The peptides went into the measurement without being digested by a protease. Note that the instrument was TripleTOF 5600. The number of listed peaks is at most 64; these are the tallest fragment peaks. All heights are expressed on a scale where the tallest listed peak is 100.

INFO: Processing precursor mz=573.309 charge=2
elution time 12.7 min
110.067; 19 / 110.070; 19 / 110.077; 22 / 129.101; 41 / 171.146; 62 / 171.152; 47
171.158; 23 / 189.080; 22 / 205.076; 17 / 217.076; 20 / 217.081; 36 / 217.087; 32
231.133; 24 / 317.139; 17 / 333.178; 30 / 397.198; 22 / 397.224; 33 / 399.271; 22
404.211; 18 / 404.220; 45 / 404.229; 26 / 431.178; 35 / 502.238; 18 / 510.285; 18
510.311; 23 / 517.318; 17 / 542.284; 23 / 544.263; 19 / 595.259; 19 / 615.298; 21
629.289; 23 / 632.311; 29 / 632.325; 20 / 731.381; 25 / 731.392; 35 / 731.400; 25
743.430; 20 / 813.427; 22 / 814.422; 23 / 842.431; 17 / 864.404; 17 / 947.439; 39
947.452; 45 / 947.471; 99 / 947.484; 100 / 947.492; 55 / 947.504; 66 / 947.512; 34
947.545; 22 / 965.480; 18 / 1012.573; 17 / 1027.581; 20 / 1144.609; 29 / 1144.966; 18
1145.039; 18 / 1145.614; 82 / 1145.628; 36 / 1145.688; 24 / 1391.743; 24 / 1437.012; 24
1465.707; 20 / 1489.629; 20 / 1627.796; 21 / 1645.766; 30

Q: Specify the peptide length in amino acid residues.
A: 11 residues in total.

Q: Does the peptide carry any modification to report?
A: No, there is none to report.

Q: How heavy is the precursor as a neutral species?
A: In daltons, 1144.603, from (m/z − 1.00728) × 2.

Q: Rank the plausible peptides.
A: VVSEVDIAKAD
Probability: 99%
Alternative assignments: -

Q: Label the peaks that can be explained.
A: 171.152 a2 | 205.076 y2 | 333.178 y3 | 397.198 b4-H2O | 404.211 y4 | 431.178 int SEVD | 517.318 y5 | 615.298 y6-NH3 | 629.289 b6 | 632.325 y6 | 731.392 y7 | 813.427 b8 | 814.422 b8 isotope | 842.431 y8-H2O | 947.471 y9 | 1012.573 b10 | 1145.614 p

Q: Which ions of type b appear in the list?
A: b6, b8 and b10.

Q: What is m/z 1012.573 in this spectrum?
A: Ion b10 is the peak at m/z 1012.573: the first 10 residues (VVSEVDIAKA), charge 1+.

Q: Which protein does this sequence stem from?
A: Interferon-induced GTP-binding protein Mx1 (MX1, P20591), residues 2 to 12.

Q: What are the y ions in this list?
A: y2, y3, y4, y5, y6, y7 and y9.